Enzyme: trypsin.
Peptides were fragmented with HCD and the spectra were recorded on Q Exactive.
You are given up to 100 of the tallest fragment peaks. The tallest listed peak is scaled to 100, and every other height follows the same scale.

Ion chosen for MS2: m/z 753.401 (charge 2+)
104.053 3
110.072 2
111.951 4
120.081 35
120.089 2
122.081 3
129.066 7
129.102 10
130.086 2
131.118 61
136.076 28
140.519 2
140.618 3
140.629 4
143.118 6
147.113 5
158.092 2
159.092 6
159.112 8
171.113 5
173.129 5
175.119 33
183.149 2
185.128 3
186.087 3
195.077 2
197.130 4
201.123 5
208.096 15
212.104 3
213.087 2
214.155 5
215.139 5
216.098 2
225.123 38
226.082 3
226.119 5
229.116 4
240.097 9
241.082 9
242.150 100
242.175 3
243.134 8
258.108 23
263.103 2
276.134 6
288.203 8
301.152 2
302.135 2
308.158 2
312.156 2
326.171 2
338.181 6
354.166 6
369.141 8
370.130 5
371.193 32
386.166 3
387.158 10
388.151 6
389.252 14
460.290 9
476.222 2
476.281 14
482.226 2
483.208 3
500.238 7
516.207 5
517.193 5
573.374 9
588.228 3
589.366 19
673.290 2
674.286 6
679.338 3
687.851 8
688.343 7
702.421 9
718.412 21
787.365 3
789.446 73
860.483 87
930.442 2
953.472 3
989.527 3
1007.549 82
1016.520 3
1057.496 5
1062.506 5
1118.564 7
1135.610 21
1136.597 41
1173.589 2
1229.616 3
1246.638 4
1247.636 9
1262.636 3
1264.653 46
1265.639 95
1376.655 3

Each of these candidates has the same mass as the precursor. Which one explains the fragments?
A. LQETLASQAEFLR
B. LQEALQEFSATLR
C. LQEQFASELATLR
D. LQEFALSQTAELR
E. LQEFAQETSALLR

Candidate C: LQEQFASELATLR. Per candidate, the matched b and y ions number 6 for A, 8 for B, 13 for C, 6 for D and 7 for E.

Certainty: near certain, 99%
Assignments:
- 120.081: imm. F
- 158.092: y1-NH3
- 175.119: y1
- 185.128: internal-LA
- 197.130: internal-TL-H2O
- 214.155: a2
- 215.139: internal-TL
- 225.123: b2-NH3
- 240.097: internal-QE-H2O
- 242.150: b2
- 243.134: internal-EL
- 258.108: internal-QE
- 276.134: internal-QF
- 288.203: y2
- 354.166: b3-NH3
- 371.193: b3
- 386.166: internal-QEQ
- 389.252: y3
- 460.290: y4
- 482.226: b4-NH3
- 573.374: y5
- 687.851: y12-H2O++
- 688.343: y12-NH3++
- 702.421: y6
- 787.365: b7-NH3
- 789.446: y7
- 860.483: y8
- 1007.549: y9
- 1135.610: y10
- 1246.638: y11-H2O
- 1247.636: y11-NH3
- 1264.653: y11